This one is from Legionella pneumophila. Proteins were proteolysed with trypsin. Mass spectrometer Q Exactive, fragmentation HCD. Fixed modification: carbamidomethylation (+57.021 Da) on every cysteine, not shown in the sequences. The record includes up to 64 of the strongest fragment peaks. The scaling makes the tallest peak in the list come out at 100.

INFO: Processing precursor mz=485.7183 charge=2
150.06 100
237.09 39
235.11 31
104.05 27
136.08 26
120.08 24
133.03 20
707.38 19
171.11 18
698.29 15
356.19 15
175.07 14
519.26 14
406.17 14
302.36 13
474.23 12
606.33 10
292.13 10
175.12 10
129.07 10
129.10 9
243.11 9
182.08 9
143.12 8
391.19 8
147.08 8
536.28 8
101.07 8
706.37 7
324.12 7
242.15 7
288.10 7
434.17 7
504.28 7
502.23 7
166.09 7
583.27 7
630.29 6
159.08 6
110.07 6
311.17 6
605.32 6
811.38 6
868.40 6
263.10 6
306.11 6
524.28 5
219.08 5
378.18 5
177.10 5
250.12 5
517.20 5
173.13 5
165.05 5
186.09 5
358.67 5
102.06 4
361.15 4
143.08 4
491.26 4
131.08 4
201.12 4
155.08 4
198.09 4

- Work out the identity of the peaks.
  150.06 is y1 +M, 237.09 is y2 +S, 324.12 is y3 +S, 171.11 is b2 +LG, 242.15 is b3 +A, 356.19 is b4 +N, 519.26 is b5 +Y, 219.08 is y2-H2O, 306.11 is y3-H2O, 434.17 is y4-H2O, 502.23 is b5-NH3, 630.29 is b6-NH3, 143.12 is a2, 491.26 is a5, 129.07 is GA internal, 147.08 is SS-CO internal, 175.07 is SS internal, 186.09 is AN internal, 243.11 is GAN internal, 292.13 is YQ internal, 406.17 is NYQ internal, 101.07 is imm Q, 104.05 is imm M, 136.08 is imm Y

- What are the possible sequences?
  LGANYQSSM (confident, 99%)

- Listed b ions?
  b2, b3, b4 and b5.